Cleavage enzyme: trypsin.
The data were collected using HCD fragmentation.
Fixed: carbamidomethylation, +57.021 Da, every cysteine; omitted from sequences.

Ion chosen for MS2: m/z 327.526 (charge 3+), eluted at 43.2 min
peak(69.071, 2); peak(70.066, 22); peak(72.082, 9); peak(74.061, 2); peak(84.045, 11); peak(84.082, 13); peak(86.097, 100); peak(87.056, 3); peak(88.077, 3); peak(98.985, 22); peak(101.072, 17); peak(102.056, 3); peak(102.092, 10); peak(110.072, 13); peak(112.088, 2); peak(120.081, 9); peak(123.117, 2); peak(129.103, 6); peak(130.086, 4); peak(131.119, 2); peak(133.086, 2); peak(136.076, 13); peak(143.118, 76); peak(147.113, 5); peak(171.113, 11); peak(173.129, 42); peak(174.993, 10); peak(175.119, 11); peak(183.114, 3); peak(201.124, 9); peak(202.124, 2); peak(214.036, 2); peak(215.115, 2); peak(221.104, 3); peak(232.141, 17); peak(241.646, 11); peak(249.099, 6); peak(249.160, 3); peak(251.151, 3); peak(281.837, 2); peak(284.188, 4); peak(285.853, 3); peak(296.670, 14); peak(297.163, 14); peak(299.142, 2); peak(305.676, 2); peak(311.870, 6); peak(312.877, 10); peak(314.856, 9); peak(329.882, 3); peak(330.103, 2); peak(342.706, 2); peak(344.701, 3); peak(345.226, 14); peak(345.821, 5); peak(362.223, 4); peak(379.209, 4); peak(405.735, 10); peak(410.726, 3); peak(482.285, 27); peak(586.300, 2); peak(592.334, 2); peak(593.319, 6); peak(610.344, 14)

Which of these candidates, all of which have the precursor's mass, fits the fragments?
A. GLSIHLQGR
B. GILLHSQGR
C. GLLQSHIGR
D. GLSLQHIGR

D: GLSLQHIGR.

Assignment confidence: 99%
Fragment matches: 175.119 y1; 232.141 y2; 345.226 y3; 482.285 y4; 241.646 y4²⁺; 610.344 y5; 305.676 y5²⁺; 405.735 y7²⁺; 171.113 b2; 215.115 y2-NH3; 593.319 y5-NH3; 297.163 y5-NH3²⁺; 143.118 a2; 173.129 int LS-CO; 183.114 int LS-H2O; 201.124 int LS; 251.151 int HI; 379.209 int LQH; 84.045 imm. Q-NH3; 86.097 imm. L/I; 101.072 imm. Q; 110.072 imm. H; 112.088 imm. R-NH3